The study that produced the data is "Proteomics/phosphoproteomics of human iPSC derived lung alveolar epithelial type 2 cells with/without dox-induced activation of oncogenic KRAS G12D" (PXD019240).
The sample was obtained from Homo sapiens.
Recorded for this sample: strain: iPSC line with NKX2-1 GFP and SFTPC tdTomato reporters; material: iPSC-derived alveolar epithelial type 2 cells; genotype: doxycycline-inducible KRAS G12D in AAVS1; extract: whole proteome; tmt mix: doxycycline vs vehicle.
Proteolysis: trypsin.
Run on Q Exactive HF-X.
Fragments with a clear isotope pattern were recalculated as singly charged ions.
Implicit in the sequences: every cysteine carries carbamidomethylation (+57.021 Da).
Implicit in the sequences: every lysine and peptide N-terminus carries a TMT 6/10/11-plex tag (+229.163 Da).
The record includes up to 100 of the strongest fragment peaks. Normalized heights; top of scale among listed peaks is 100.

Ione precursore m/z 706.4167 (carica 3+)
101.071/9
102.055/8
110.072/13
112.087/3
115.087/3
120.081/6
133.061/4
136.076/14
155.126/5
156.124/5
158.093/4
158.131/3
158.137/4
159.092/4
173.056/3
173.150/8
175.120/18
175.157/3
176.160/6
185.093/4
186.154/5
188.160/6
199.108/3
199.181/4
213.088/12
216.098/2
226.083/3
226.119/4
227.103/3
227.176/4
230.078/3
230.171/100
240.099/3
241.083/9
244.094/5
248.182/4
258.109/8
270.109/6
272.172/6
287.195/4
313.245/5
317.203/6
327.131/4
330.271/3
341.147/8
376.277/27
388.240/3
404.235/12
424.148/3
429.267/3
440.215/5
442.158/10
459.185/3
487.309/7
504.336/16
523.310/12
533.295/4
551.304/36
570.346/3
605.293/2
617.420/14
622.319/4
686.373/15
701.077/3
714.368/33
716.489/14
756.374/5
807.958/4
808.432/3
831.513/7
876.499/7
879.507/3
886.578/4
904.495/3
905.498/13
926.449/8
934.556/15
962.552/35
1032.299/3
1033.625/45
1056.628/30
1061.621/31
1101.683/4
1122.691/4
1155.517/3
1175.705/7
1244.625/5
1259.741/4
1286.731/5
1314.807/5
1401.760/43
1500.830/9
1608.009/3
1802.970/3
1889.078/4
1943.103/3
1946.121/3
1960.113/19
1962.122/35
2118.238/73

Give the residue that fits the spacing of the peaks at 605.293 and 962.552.
Observed 357.259, residue mass 357.258, matched to lysine (K) with a TMT 6/10/11-plex tag.

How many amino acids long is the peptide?
Residue count: 13.

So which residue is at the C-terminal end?
K = lysine.

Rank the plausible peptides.
GTGCKVPQDVLQK
Assignment confidence: 0.99

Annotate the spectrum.
whole tag (230.171), a6 (1033.625), b9 (1401.760), b5 (962.552), b6 (1061.621), y7 (1056.628), y1 (376.277), y2 (504.336), a5 (934.556), y4 (716.489), y3 (617.420), imm. Q (101.071), b10 (1500.830), int. PQD (341.147), y5 (831.513), y2-17 (487.309), int. VPQD (440.215), b8 (1286.731), b1 (287.195), b2 (388.240), b4 (605.293)

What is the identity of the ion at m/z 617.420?
Identity of m/z 617.420: y3 - the last 3 residues (LQK), charge 1+.

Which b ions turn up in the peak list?
b1, b2, b4, b5, b6, b8, b9 and b10.

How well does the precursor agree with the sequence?
Using the theoretical m/z of 706.4167, one obtains an error of 0.0 ppm.